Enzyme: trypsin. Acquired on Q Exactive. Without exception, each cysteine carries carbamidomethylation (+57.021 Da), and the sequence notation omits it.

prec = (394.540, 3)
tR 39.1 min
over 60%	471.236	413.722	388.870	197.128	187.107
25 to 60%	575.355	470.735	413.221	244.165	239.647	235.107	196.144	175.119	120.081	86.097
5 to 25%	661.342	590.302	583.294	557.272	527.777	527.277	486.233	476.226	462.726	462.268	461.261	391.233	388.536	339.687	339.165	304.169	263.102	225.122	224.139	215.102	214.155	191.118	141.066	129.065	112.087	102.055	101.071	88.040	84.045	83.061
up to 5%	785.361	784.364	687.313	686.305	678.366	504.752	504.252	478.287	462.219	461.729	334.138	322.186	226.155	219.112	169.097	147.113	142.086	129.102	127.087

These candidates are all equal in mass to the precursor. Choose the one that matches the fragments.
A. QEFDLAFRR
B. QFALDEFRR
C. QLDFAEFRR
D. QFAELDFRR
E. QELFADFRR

C: QLDFAEFRR.

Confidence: confident, 99%
Fragment assignments: [(120.081, "imm(F)"), (413.221, "y6^2"), (470.735, "y7^2"), (86.097, "imm(L/I)"), (239.647, "y3^2"), (175.119, "y1"), (235.107, "int(DF-CO)"), (84.045, "imm(E-H2O)"), (339.687, "y5^2"), (590.302, "y4-NH3"), (388.536, "parent-H2O^3"), (661.342, "y5-NH3"), (339.165, "b3-H2O"), (112.087, "imm(R-NH3)"), (225.122, "b2-NH3"), (461.261, "y3-NH3"), (263.102, "int(DF)"), (304.169, "y4^2"), (214.155, "a2"), (486.233, "b4-H2O"), (224.139, "b2-H2O"), (101.071, "a1"), (88.040, "imm(D)"), (191.118, "int(FA-CO)"), (557.272, "b5-H2O"), (527.277, "y8^2"), (102.055, "imm(E)"), (478.287, "y3"), (461.729, "y7-H2O^2"), (462.219, "y7-NH3^2"), (219.112, "int(FA)"), (504.252, "int(AEFR)"), (678.366, "y5"), (334.138, "int(DFA)")]